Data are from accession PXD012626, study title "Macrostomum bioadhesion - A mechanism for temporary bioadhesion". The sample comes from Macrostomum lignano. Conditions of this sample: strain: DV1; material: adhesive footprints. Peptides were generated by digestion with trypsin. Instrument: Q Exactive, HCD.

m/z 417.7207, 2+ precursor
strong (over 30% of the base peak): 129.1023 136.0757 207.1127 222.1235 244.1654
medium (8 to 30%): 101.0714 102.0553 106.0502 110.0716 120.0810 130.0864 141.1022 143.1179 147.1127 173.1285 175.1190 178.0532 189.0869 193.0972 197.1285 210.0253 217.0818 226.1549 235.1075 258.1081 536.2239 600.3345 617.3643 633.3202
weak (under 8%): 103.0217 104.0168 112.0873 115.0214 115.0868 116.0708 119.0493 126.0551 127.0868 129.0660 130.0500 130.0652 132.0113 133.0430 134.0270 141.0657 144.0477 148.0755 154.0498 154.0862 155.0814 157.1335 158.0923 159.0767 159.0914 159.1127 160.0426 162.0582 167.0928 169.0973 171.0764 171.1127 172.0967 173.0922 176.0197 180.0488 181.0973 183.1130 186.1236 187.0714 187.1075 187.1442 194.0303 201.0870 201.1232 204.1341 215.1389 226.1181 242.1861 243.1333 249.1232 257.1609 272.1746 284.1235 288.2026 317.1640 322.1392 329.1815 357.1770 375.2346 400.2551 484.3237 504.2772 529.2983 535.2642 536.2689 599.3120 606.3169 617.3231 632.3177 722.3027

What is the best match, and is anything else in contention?
AYAEGVPK, probability 98%

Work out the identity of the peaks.
147.1127 is y1 | 244.1654 is y2 | 400.2551 is y4 | 529.2983 is y5 | 600.3345 is y6 | 235.1075 is b2 | 129.1023 is y1-18 | 130.0864 is y1-17 | 226.1549 is y2-18 | 207.1127 is a2 | 258.1081 is AEG internal | 357.1770 is AEGV internal | 102.0553 is imm. E | 136.0757 is imm. Y

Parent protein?
Citrate synthase (BOX15_Mlig020621g3, A0A267GLV3), residues 188 to 195; it is shared, with other genes numbering 5.

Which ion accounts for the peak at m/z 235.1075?
m/z 235.1075 is labelled b2, which refers to the first 2 residues (AY), charge 1+.